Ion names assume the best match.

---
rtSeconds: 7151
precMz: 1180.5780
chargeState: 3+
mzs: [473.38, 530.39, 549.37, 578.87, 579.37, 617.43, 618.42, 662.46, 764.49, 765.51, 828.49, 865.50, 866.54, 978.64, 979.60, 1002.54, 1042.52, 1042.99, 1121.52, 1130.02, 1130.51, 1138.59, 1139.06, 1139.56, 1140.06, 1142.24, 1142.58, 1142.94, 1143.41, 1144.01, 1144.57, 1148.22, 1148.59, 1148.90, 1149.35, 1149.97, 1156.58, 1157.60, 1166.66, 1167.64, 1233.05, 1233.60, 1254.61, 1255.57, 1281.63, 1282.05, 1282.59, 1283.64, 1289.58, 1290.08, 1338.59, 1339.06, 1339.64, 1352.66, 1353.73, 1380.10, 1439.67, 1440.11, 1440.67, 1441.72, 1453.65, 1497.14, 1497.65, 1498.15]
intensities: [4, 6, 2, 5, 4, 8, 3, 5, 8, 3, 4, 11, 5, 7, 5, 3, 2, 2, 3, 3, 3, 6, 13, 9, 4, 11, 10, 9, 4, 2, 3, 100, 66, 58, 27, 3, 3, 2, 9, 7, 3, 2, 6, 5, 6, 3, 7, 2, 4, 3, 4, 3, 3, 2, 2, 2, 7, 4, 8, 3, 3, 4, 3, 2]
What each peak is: precursor-H3PO4+++ = 1148.22, b19-H3PO4++ = 1139.06, y6 = 865.50, b7 = 1139.56, y9 = 1166.66, y5 = 764.49, y4 = 617.43, y7 = 978.64, y9 M+1 = 1167.64, y3 = 530.39, b8 = 1254.61, b3 = 662.46, b8 M+1 = 1255.57, y6 M+1 = 866.54, b8-H3PO4++ = 578.87, y7 M+1 = 979.60, y2 = 473.38, b5-H3PO4 = 828.49, b8-H3PO4 = 1156.58, b18++ = 1130.02, y5 M+1 = 765.51, y4 M+1 = 618.42, b8-H3PO4 M+1 = 1157.60, y11 M+1 = 1353.73, b2 = 549.37, y11 = 1352.66
Suggested sequence: (tmt)-YRLPS(ph)NVDQSALSC(cam)SLSADGMLTFSGPK(tmt)
How sure: 0.60
Alternatives: (tmt)-YRLPSNVDQSALSC(cam)S(ph)LSADGMLTFSGPK(tmt) (prob. 0.10); (tmt)-YRLPSNVDQSALS(ph)C(cam)SLSADGMLTFSGPK(tmt) (prob. 0.10); (tmt)-YRLPSNVDQS(ph)ALSC(cam)SLSADGMLTFSGPK(tmt) (prob. 0.05)
Positional isomers that this scan does not fully resolve.
Source protein: Alpha-crystallin A chain (CRYAA, P02470)

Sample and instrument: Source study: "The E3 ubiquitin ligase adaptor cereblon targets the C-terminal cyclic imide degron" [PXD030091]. The study covers Homo sapiens and Bos taurus. The digesting enzyme was trypsin. Instrument: Orbitrap Fusion Lumos; fragmentation: CID. Low-resolution MS/MS; allow 0.5 m/z on fragment masses.